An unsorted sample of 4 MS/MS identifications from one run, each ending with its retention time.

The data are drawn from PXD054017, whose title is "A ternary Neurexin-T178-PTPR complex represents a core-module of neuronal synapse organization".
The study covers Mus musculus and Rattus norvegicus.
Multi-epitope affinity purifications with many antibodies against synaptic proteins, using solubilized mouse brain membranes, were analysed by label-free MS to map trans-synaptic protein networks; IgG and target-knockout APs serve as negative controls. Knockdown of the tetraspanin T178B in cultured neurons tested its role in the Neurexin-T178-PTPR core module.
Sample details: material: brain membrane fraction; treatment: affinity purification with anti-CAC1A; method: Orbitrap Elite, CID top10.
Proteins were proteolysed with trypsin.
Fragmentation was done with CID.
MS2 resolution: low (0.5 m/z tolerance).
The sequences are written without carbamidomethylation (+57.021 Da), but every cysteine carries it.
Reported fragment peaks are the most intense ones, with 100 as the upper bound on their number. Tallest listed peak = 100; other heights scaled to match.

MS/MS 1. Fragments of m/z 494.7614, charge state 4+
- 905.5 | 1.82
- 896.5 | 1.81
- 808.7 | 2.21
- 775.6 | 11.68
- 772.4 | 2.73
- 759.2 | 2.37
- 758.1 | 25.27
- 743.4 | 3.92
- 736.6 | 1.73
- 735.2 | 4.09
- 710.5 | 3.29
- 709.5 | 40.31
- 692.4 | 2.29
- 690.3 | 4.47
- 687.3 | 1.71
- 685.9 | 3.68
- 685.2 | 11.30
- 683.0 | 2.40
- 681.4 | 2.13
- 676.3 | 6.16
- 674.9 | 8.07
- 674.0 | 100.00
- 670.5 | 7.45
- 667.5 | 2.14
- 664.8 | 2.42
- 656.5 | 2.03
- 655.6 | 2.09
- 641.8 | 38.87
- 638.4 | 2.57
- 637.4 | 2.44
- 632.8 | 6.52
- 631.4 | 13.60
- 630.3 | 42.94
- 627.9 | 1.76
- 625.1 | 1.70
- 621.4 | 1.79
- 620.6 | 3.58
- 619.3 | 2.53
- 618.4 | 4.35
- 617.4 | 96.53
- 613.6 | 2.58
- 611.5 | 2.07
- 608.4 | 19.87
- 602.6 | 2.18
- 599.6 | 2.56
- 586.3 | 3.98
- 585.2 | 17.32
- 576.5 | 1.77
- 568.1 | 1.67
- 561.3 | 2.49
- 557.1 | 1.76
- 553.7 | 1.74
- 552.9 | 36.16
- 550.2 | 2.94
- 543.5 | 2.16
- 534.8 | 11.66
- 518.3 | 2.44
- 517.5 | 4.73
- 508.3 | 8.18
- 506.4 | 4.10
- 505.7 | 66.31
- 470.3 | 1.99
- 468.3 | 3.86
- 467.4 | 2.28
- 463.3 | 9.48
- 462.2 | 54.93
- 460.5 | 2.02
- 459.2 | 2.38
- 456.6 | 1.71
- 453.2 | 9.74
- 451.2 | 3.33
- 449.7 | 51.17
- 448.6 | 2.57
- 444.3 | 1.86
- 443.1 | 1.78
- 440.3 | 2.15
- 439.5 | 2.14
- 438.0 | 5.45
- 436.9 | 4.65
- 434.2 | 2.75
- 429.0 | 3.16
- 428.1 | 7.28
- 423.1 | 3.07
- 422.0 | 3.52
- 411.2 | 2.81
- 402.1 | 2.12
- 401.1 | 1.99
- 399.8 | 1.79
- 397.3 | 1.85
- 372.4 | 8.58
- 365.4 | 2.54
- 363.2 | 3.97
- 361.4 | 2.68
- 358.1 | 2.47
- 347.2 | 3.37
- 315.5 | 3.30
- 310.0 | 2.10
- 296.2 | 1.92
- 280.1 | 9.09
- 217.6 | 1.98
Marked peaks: [(674.0, "y11++"), (617.4, "y10++"), (505.7, "y13+++"), (462.2, "b4"), (449.7, "y11+++"), (630.3, "b6"), (709.5, "y12++"), (552.9, "y9++"), (758.1, "y13++"), (608.4, "y10-H2O++"), (631.4, "b6 iso1"), (463.3, "b4 iso1"), (280.1, "b5++"), (372.4, "b7++"), (508.3, "y4"), (363.2, "b3"), (743.4, "b7"), (361.4, "y3"), (637.4, "y5")]
Top hit: KYAVPALEAHCVEFLTK
ID confidence: 0.99
RT (min): 53.5

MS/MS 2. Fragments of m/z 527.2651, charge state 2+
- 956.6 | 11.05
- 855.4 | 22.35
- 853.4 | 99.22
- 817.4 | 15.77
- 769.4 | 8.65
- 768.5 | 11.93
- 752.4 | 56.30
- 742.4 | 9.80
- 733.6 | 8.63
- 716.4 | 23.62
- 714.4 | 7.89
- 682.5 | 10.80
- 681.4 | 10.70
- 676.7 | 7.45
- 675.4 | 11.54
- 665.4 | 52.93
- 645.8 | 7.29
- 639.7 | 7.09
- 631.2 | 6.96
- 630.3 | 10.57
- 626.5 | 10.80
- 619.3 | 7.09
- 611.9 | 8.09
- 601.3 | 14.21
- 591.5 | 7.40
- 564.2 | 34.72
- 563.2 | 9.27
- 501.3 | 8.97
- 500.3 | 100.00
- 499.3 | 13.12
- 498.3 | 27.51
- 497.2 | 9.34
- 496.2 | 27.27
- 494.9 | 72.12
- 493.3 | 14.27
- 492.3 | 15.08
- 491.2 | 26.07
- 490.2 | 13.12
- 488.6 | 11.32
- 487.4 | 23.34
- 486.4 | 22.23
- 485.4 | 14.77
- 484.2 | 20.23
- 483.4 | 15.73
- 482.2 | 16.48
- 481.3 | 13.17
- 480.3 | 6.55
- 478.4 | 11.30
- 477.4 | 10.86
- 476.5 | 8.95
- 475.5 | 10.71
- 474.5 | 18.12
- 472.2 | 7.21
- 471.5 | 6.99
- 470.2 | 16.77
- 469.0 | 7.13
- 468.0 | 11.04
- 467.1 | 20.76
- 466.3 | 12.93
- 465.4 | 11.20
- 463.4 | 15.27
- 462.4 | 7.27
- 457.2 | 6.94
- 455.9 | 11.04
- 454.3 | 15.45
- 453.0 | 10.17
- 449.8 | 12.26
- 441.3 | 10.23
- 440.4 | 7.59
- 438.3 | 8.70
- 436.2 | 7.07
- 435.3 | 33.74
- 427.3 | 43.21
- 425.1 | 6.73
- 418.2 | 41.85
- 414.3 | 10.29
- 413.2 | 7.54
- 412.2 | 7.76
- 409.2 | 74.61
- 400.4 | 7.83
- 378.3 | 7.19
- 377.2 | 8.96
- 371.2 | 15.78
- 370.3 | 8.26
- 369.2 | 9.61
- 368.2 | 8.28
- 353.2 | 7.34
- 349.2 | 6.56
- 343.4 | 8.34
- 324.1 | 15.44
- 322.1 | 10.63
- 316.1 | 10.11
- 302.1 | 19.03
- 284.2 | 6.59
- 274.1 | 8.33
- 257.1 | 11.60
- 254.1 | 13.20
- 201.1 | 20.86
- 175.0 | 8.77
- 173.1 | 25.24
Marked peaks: [(853.4, "y7"), (752.4, "y6"), (665.4, "y5"), (427.3, "y7++"), (418.2, "y3-NH3 or y7-H2O++"), (564.2, "y4"), (435.3, "y3"), (173.1, "a2"), (201.1, "b2"), (302.1, "b3"), (371.2, "b4-H2O"), (490.2, "b5"), (322.1, "y2"), (175.0, "y1"), (274.1, "a3"), (714.4, "b7-H2O"), (472.2, "b5-H2O"), (619.3, "b6"), (436.2, "y3 iso1"), (284.2, "b3-H2O")]
Top hit: SLTSTEIM(ox)R
ID confidence: 0.99
RT (min): 28.1

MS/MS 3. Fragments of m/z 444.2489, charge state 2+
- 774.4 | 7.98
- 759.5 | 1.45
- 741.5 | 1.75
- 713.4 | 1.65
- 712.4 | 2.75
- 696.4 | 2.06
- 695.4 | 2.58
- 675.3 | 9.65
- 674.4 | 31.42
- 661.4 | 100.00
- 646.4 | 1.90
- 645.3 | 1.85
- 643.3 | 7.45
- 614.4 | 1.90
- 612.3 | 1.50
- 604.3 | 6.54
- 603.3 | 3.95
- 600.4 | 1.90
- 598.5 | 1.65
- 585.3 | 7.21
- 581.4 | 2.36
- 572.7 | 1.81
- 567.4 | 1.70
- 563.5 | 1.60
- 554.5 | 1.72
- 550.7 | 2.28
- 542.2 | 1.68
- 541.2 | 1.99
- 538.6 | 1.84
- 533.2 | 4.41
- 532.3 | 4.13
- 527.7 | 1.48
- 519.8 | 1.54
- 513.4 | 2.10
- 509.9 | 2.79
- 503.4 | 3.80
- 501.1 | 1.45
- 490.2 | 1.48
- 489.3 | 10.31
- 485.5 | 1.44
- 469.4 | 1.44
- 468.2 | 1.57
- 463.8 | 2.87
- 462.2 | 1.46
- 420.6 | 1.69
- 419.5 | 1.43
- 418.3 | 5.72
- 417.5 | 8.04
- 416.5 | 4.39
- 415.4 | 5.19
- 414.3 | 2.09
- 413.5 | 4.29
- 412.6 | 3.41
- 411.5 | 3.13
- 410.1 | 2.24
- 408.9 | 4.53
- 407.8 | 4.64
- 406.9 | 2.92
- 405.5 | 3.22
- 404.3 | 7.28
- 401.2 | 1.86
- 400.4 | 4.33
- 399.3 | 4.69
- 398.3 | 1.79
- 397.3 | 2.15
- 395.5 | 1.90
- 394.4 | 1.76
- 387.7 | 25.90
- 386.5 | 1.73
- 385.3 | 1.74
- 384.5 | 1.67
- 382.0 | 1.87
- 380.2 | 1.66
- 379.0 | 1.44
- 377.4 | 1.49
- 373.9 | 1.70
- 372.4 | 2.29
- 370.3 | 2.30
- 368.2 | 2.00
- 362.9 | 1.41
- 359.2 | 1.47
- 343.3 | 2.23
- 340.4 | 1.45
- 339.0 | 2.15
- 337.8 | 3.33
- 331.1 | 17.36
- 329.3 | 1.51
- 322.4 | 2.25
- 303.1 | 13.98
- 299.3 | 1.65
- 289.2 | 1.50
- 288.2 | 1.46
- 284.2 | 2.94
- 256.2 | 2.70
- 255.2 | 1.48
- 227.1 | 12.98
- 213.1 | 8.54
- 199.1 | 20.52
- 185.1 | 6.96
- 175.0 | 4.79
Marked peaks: [(661.4, "y6"), (387.7, "y7++"), (199.1, "a2"), (331.1, "y6++"), (303.1, "y2 or y5++"), (227.1, "b2"), (489.3, "y4"), (774.4, "y7"), (643.3, "y6-H2O"), (585.3, "b6"), (604.3, "y5"), (399.3, "b4"), (284.2, "b3"), (256.2, "a3"), (490.2, "y4 iso1")]
Top hit: IIGDADRK
ID confidence: 0.99
RT (min): 15.0

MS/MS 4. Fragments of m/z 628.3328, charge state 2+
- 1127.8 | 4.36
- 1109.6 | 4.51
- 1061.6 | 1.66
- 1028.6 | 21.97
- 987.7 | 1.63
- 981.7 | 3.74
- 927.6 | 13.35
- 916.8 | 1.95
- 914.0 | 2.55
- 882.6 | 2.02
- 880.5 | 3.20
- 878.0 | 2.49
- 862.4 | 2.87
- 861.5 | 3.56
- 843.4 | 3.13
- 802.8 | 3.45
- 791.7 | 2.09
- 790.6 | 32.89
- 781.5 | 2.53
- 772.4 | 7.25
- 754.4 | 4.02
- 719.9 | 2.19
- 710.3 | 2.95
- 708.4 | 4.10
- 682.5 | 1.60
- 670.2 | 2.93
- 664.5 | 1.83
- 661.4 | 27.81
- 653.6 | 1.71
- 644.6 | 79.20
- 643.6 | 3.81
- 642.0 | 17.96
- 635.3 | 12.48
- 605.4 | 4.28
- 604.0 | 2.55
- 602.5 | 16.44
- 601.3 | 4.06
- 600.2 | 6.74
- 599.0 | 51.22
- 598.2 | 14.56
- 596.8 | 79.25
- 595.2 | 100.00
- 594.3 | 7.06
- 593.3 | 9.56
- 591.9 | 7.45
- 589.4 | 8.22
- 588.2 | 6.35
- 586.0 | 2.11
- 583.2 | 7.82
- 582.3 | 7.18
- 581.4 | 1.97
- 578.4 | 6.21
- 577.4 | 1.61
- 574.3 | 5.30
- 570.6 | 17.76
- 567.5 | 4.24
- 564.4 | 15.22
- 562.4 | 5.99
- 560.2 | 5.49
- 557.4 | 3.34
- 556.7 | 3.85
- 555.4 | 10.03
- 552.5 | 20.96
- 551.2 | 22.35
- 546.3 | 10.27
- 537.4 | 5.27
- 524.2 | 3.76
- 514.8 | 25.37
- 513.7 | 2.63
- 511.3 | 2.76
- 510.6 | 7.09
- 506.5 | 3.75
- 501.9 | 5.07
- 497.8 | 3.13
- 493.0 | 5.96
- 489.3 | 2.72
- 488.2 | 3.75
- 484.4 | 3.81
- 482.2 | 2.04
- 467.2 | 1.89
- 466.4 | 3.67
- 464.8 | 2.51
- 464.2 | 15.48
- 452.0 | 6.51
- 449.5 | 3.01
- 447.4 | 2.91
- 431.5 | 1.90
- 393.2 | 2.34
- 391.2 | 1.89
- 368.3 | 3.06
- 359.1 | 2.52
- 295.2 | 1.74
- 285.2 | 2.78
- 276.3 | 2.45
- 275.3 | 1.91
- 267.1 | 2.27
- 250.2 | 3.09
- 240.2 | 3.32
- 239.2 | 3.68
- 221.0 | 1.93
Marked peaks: [(595.2, "b5"), (790.6, "y8"), (661.4, "y7"), (514.8, "y10++"), (1028.6, "y10"), (464.2, "y9++"), (564.4, "y11++"), (927.6, "y9"), (555.4, "b11++ or y11-H2O++"), (772.4, "y8-H2O"), (578.4, "b5-NH3"), (567.5, "a5"), (981.7, "b9"), (466.4, "b4"), (557.4, "y6-NH3"), (880.5, "b8"), (449.5, "b4-NH3"), (791.7, "y8 iso1"), (275.3, "y3"), (682.5, "b6")]
Top hit: KVTHESPTTGAK
ID confidence: 0.99
RT (min): 8.6